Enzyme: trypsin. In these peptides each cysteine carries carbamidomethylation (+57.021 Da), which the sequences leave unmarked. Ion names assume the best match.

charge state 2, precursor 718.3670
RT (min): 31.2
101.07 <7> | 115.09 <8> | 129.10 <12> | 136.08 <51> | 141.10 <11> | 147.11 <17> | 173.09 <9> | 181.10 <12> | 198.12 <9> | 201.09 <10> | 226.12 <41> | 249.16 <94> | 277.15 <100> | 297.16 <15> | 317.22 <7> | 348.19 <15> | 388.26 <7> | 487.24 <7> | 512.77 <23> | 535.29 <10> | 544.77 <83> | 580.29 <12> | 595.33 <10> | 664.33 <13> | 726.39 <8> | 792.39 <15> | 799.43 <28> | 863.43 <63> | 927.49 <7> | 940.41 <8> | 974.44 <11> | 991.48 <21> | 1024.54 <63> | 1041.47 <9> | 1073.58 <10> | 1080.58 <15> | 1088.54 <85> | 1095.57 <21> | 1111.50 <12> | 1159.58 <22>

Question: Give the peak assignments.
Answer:
m/z 147.11: y1+
m/z 317.22: y3+
m/z 388.26: y4+
m/z 535.29: y5+
m/z 664.33: y6+
m/z 792.39: y7+
m/z 863.43: y8+
m/z 991.48: y9+
m/z 1088.54: y10+
m/z 544.77: y10++
m/z 1159.58: y11+
m/z 580.29: y11++
m/z 277.15: b2+
m/z 348.19: b3+
m/z 129.10: y1-H2O+
m/z 799.43: y8-CH4SO+
m/z 927.49: y9-CH4SO+
m/z 487.24: y9-H2O++
m/z 1024.54: y10-CH4SO+
m/z 512.77: y10-CH4SO++
m/z 1095.57: y11-CH4SO+
m/z 249.16: a2+
m/z 198.12: internal PQ-CO
m/z 226.12: internal PQ
m/z 297.16: internal APQ
m/z 101.07: imm. Q
m/z 136.08: imm. Y

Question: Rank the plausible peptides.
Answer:
* YLAPQAQEM[Oxidation]AGLK (confident, 99%)

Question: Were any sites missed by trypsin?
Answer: It has none.